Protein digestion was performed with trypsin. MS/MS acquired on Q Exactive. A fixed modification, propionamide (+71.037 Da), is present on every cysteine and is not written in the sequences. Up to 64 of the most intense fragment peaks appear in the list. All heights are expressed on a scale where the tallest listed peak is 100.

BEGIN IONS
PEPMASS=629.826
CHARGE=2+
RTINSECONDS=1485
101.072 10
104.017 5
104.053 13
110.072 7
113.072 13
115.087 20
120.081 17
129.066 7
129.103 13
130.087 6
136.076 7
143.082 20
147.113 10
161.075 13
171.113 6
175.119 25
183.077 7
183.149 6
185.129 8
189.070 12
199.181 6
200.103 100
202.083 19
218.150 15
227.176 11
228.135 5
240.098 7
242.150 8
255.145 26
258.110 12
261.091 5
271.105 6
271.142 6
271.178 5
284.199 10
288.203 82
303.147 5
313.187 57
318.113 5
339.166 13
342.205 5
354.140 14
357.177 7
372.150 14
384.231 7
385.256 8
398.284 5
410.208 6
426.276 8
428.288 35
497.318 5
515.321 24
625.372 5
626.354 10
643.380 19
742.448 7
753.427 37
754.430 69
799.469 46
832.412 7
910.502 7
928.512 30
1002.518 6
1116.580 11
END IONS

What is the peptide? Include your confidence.
AAGMEGVQSPIAK
Conf.: 0.99

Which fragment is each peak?
200.103 b3, 313.187 y6-H2O²⁺, 799.469 y8, 428.288 y4, 928.512 y9, 515.321 y5, 143.082 b2, 115.087 a2, 643.380 y6, 218.150 y2, 129.103 y1-H2O, 104.053 M immonium, 161.075 internal GM-CO, 189.070 internal GM, 1116.580 y11, 626.354 y6-NH3, 147.113 y1, 101.072 Q immonium, 185.129 internal IA, 742.448 y7, 129.066 internal AG, 910.502 y9-H2O, 130.087 y1-NH3, 318.113 internal GME, 261.091 internal ME, 228.135 internal VQ, 625.372 y6-H2O

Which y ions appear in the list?
y1, y2, y4, y5, y6, y7, y8, y9 and y11.

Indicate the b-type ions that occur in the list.
b2 and b3.

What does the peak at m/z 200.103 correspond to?
The annotation at m/z 200.103 is b3, which stands for the first 3 residues (AAG), charge 1+.

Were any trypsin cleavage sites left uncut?
Missed sites: 0.